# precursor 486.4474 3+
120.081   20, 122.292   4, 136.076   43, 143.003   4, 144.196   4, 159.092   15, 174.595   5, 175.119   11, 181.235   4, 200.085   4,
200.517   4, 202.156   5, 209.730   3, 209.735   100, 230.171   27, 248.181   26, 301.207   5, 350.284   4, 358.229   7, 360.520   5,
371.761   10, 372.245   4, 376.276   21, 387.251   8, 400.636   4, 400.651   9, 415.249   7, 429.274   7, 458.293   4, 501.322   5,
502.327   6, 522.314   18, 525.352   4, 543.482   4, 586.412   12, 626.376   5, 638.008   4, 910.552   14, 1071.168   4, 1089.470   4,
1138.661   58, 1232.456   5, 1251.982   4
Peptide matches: unassigned
Measured neutral mass: 1456.320 Da

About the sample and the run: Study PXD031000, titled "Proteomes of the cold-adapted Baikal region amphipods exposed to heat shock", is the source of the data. Experimental condition: organism: Eulimnogammarus verrucosus; material: whole body; mixed conditions: heat shock (24.6 °C, 24 h), control 6 °C before and after exposition, pooled reference. Protein cleavage by trypsin. Measurements were performed with Q Exactive as the instrument. Note that fragments of known charge are reported as if singly charged.